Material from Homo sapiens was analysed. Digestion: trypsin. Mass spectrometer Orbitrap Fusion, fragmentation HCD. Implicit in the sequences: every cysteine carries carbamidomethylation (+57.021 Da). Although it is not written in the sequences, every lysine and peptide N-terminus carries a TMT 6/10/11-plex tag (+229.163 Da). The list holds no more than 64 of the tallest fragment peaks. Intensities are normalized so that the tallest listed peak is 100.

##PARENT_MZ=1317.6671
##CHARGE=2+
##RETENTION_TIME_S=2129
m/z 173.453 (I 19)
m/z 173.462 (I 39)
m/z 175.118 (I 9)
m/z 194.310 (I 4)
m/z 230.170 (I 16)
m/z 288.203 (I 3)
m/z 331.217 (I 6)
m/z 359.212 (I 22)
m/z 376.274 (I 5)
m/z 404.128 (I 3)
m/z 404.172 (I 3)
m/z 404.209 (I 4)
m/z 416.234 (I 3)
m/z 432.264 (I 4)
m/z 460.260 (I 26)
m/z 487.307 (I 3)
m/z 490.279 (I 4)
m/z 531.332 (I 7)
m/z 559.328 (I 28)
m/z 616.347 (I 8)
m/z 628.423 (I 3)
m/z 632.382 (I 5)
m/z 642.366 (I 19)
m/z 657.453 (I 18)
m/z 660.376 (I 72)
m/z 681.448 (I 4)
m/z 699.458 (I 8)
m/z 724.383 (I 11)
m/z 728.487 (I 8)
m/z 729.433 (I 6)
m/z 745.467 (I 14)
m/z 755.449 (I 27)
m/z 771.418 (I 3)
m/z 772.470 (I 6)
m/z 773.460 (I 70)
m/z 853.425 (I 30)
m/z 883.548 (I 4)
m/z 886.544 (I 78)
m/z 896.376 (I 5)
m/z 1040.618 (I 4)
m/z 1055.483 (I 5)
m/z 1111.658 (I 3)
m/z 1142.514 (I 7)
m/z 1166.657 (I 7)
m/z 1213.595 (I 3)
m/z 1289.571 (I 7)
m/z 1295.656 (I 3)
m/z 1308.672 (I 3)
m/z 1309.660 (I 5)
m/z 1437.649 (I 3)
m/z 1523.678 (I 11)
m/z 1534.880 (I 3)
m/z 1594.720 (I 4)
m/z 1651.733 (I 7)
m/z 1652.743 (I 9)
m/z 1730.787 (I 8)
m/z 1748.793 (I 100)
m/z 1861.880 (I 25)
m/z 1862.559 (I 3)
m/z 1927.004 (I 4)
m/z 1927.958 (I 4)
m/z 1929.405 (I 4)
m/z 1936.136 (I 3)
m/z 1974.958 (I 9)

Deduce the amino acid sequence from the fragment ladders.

At charge 2+, a precursor m/z of 1317.6671 gives a neutral mass of 2633.320 Da.

y ladder as read from the C-terminus, with water plus a proton (19.018) as the base:
y1 175.118: +156.100 = R
y2 288.203: +113.085 = L/I
y4 490.279: +202.076 = a gap that fits A + M, or D + S, or T + T (order open)
y6 724.383: +234.104 = a gap that fits A + Y, or F + S, or H + P (order open)
y7 853.425: +129.042 = E
y9 1055.483: +202.058 = a gap that fits A + M, or D + S (order open)
y10 1142.514: +87.031 = S
y11 1289.571: +147.057 = F
y13 1523.678: +234.107 = a gap that fits A + Y, or F + S, or H + P (order open)
y14 1594.720: +71.042 = A
y15 1651.733: +57.013 = G
y16 1748.793: +97.060 = P
y17 1861.880: +113.087 = L/I
y18 1974.958: +113.078 = L/I
Delta (MH+ - last y): 659.37 = a gap, left open

We read the b series from the N-terminus, starting from a proton (1.007):
b1 359.212: +358.205 = E with the terminal +229.16
b2 460.260: +101.048 = T
b3 559.328: +99.068 = V
b4 660.376: +101.048 = T
b5 773.460: +113.084 = L/I
b6 886.544: +113.084 = L/I
b8 1040.618: +154.074 = a gap that fits G + P (order open)
b9 1111.658: +71.040 = A

Together the steps give ETVTLLPGA{234.107}FS{202.058}E{234.104}{202.076}LR, with each open stretch written as its mass. L is written for L/I.

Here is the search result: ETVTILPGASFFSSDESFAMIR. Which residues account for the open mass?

- SF: calculated 234.100, observed 234.107
- SD: calculated 202.059, observed 202.058
- SF: calculated 234.100, observed 234.104
- AM: calculated 202.078, observed 202.076
The whole peptide comes to 2633.325 Da, against 2633.320 measured.

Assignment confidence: very strong
Peak annotations: [(175.118, "y1"), (230.170, "intact tag"), (288.203, "y2"), (331.217, "a1"), (359.212, "b1"), (432.264, "a2"), (460.260, "b2"), (490.279, "y4"), (531.332, "a3"), (559.328, "b3"), (632.382, "a4"), (642.366, "b4-H2O"), (660.376, "b4"), (724.383, "y6"), (745.467, "a5"), (755.449, "b5-H2O"), (773.460, "b5"), (853.425, "y7"), (886.544, "b6"), (1040.618, "b8"), (1055.483, "y9"), (1111.658, "b9"), (1142.514, "y10"), (1289.571, "y11"), (1308.672, "precursor-H2O²⁺"), (1523.678, "y13"), (1594.720, "y14"), (1651.733, "y15"), (1652.743, "y15+i"), (1730.787, "y16-H2O"), (1748.793, "y16"), (1861.880, "y17"), (1974.958, "y18")]